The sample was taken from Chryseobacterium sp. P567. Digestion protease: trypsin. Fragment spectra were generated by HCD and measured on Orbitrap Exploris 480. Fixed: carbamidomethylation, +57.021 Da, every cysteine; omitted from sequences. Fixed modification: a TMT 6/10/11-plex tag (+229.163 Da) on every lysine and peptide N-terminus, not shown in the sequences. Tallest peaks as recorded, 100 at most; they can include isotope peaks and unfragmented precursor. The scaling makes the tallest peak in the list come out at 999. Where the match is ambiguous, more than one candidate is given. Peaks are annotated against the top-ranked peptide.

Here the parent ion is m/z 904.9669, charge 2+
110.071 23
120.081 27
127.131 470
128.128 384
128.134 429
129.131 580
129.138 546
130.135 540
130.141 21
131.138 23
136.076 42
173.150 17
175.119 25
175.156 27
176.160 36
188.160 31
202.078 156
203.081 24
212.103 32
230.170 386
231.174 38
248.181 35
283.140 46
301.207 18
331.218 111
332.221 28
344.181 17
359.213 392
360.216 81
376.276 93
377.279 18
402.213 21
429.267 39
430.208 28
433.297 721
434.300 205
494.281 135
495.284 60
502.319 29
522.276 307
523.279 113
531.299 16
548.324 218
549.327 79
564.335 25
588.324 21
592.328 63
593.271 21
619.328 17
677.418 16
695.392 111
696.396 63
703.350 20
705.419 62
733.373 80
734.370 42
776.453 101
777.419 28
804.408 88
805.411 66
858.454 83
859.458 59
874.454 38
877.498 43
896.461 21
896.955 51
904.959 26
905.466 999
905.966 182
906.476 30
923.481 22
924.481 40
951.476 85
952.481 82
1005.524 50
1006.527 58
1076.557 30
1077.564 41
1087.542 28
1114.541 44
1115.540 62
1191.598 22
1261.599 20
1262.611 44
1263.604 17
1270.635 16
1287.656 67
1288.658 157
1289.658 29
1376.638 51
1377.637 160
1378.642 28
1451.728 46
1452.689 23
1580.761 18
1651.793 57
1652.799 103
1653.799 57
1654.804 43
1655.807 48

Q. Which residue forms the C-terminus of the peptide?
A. The residue is lysine (K).

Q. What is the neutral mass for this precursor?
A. Computed: 1807.919 Da. Method: (m/z − 1.00728) × 2.

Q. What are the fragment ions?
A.
y(2)+	433.297
reporter	129.131
reporter	129.138
reporter	130.135
reporter	127.131
reporter	128.134
b(1)+	359.213
whole tag	230.170
reporter	128.128
b(2)+	522.276
y(3)+	548.324
y(2)+ isotope	434.300
a(2)+	494.281
b(2)+ isotope	523.279
y(4)+	695.392
a(1)+	331.218
y(1)+	376.276
b(5)+	804.408
b(6)+	951.476
y(5)+	858.454
b(6)+ isotope	952.481
b(1)+ isotope	360.216
b(4)+	733.373
y(3)+ isotope	549.327
y(9)+	1287.656
b(5)+ isotope	805.411
y(4)+ isotope	696.396
a(2)+ isotope	495.284
y(5)+ isotope	859.458
y(6)+ isotope	1006.527
b(9)+	1376.638
y(6)+	1005.524
internal-PNA	283.140
b(7)+	1114.541
imm. Y	136.076
whole tag isotope	231.174
internal-PN	212.103
y(7)+	1076.557
a(1)+ isotope	332.221
internal-PNAF	430.208
imm. F	120.081
reporter	131.138
a(6)+	923.481
prec-NH3++	896.461
reporter	130.141
internal-PNAFY	593.271
b(8)+	1261.599
y(1)+ isotope	377.279
b(3)+	619.328
y(9)-NH3+	1270.635
y(3)-NH3+	531.299

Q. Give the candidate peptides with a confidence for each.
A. {"EYPNAFYFN[+0.9840]GK": 0.99}

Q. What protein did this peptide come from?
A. Outer membrane protein assembly factor (EU348_22005, A0A411DTM6, Chryseobacterium indologenes), residues 638 to 648 (shared; other genes: 1).

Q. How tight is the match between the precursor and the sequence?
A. +0.3 ppm, based on a calculated m/z of 904.9666.

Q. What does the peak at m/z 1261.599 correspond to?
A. Assignment for m/z 1261.599: b(8)+, i.e. the first 8 residues (EYPNAFYF), charge 1+.

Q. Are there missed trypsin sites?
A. None were missed.